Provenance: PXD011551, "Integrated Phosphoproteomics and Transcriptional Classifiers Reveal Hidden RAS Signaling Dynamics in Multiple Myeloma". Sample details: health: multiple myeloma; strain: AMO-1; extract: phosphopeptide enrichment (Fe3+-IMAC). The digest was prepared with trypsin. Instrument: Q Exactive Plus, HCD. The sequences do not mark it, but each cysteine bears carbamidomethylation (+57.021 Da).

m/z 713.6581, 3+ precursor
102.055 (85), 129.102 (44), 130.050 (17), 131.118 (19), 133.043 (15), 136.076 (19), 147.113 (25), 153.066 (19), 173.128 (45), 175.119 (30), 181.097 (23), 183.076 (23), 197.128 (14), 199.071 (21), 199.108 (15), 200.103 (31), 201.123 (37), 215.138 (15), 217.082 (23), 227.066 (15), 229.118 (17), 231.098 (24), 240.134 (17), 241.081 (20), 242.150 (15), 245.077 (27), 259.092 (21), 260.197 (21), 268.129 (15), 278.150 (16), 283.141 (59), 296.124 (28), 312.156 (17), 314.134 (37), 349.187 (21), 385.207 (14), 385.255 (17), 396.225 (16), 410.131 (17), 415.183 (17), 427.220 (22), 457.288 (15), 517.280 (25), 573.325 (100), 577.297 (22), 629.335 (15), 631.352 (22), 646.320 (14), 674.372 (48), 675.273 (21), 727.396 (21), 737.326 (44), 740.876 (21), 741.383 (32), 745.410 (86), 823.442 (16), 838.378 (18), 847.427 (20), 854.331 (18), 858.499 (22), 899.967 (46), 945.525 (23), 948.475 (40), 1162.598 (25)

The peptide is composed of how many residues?
Number of residues: 19.

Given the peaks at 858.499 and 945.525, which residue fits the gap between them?
Taking the difference yields 87.026, in agreement with serine (S), residue mass 87.032.

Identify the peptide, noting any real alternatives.
IDT(ph)PPACTEESIATPSEIK - almost certain, 99%

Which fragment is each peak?
102.055 immonium E | 129.102 y1-H2O | 133.043 immonium C(cam) | 147.113 y1 | 201.123 a2 | 229.118 b2 | 260.197 y2 | 296.124 int(PSE-H2O) | 312.156 b3-H3PO4 | 314.134 int(PSE) | 410.131 b3 | 415.183 int(TPSE) | 427.220 int(PSEI) | 573.325 y5 | 577.297 b6-H3PO4 | 674.372 y6 | 675.273 b6 | 727.396 y7-H2O | 737.326 b7-H3PO4 | 745.410 y7 | 838.378 b8-H3PO4 | 858.499 y8 | 945.525 y9

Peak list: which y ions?
y1, y2, y5, y6, y7, y8 and y9.